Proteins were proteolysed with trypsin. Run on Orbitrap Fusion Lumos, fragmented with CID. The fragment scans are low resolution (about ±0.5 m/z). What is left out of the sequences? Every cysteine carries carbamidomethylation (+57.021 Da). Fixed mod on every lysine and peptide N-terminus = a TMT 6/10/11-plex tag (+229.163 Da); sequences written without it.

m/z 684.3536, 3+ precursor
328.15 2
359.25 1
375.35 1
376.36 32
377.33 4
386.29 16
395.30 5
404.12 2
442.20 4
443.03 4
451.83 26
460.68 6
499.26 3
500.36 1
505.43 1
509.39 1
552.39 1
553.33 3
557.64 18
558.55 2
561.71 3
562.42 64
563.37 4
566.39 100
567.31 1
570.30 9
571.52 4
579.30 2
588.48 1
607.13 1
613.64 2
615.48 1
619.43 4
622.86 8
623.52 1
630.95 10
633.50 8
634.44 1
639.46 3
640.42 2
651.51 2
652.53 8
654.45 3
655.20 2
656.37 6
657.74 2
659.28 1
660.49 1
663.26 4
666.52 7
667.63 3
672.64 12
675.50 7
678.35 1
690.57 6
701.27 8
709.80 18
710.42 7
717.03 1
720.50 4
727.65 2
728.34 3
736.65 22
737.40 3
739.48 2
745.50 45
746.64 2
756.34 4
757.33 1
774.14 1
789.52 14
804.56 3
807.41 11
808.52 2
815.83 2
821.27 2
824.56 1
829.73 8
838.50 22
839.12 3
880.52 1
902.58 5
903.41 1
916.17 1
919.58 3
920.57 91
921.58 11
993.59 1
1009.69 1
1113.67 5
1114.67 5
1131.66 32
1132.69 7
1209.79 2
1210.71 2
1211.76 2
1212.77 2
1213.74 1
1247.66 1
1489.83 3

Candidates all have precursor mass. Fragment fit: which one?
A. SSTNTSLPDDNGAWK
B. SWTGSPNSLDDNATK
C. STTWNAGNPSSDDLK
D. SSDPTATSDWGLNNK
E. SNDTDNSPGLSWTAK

The answer is A. b and y ions matched in the spectrum: 22 for A, 2 for B, 3 for C, 7 for D and 3 for E.

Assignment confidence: 99%
Ion assignments:
376.36: y1
377.33: y1 iso1
386.29: b2-H2O
451.83: b7-H2O(2+)
562.42: y2
563.37: y2 iso1
566.39: y8(2+)
619.43: b4
622.86: y9(2+)
633.50: y3
634.44: y3 iso1
666.52: y10(2+)
672.64: b11-H2O(2+)
690.57: y4
709.80: b12(2+)
720.50: b5
736.65: b13-H2O(2+)
745.50: b13(2+)
789.52: b6-H2O
804.56: y5
807.41: b6
808.52: b6 iso1
829.73: b14-H2O(2+)
838.50: b14(2+)
919.58: y6
920.57: b7
921.58: b7 iso1
1113.67: y8-H2O
1131.66: y8
1489.83: b13